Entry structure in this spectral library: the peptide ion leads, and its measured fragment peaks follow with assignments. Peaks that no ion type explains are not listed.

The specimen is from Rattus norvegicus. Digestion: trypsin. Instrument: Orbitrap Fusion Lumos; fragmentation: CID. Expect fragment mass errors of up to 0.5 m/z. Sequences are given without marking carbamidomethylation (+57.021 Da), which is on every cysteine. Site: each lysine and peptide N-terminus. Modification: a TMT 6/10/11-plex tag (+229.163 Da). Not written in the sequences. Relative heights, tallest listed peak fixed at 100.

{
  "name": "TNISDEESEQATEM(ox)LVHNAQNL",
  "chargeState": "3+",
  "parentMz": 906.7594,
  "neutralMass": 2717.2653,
  "mzs": [696.3, 760.4, 761.3, 807.4, 962.5, 1012.0, 1018.4, 1173.2, 1234.7, 1237.1, 1294.5, 1433.8],
  "intensities": [7, 4, 2, 3, 17, 37, 4, 69, 4, 100, 26, 3],
  "annotation": ["y6", "b5", "b5 isotope", "y14 2+", "b15 2+", "b16 2+", "b7", "b19 2+", "b9", "b20 2+", "b21 2+", "b11"]
}
Assignment confidence: 0.99

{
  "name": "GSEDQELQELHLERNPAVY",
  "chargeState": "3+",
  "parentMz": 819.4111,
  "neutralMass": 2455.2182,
  "mzs": [618.3, 670.3, 702.6, 719.3, 726.3, 748.5, 759.3, 791.5, 805.0, 848.4, 849.4, 869.6, 961.4, 962.5, 988.4, 989.6, 1004.7, 1088.7, 1245.6, 1246.7, 1358.7],
  "intensities": [4, 13, 15, 2, 100, 14, 96, 6, 8, 3, 2, 4, 5, 2, 3, 2, 18, 8, 2, 2, 2],
  "annotation": ["b4", "b15 3+", "b16 3+", "y6", "b17 3+", "b11 2+", "b18 3+", "y13 2+", "b12 2+", "y7", "y7 isotope", "b13 2+", "y8", "y8 isotope", "b7", "b7 isotope", "b15 2+", "b17 2+", "b9", "b9 isotope", "b10"]
}
Assignment confidence: 0.99

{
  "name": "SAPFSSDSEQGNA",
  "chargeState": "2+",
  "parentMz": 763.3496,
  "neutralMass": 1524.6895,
  "mzs": [261.1, 289.1, 317.2, 360.2, 372.2, 388.3, 389.2, 518.2, 605.3, 632.3, 633.3, 701.2, 703.2, 720.2, 754.6, 790.2, 806.4, 807.3, 877.3, 878.4, 894.3, 921.4, 1008.5, 1119.5, 1121.4, 1137.5, 1138.5, 1192.5, 1209.6, 1265.6, 1322.6],
  "intensities": [2, 2, 11, 4, 5, 46, 13, 3, 7, 59, 20, 9, 5, 8, 100, 6, 18, 9, 14, 3, 22, 23, 15, 3, 18, 48, 41, 3, 4, 23, 12],
  "annotation": ["y3", "a1", "b1", "a2", "y4-NH3", "b2", "y4", "y5", "y6", "b4", "b4 isotope", "b5-H2O", "y7-NH3", "y7", "parent-H2O 2+", "y8-NH3", "b6", "y8", "y9-NH3", "y9-NH3 isotope", "y9", "b7", "b8", "b9-H2O", "y11-NH3", "b9", "y11", "y12-NH3", "y12", "b10", "b11"]
}
Assignment confidence: 0.99

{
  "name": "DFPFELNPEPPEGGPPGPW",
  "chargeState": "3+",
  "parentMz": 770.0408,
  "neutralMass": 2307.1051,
  "mzs": [302.2, 341.2, 553.3, 554.3, 667.3, 668.3, 736.4, 821.5, 865.4, 866.4, 878.7, 978.6, 979.5, 990.5, 991.4, 1092.6, 1093.6, 1216.6, 1217.5, 1300.6, 1318.7, 1319.6],
  "intensities": [20, 8, 65, 30, 20, 6, 8, 6, 34, 8, 21, 29, 16, 98, 41, 100, 61, 16, 13, 7, 40, 23],
  "annotation": ["y2", "y3-H2O", "y5", "y5 isotope", "y7", "y7 isotope", "b4", "b12 2+", "b5", "b5 isotope", "b14 2+", "b6", "b6 isotope", "y10", "y10 isotope", "b7", "b7 isotope", "y12", "y12 isotope", "b9-H2O", "b9", "b9 isotope"]
}
Assignment confidence: 0.99

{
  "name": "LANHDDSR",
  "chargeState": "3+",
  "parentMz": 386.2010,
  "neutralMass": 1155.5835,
  "mzs": [262.1, 333.2, 377.2, 380.5, 414.2, 439.6, 448.3, 492.2, 493.1, 528.3, 529.3],
  "intensities": [35, 12, 11, 100, 2, 16, 53, 14, 2, 14, 3],
  "annotation": ["y2", "b4 2+", "y3", "parent-H2O 3+", "b2", "b6-NH3 2+ or b6-H2O 2+", "b6 2+", "y4", "y4 isotope", "b3", "b3 isotope"]
}
Assignment confidence: 0.99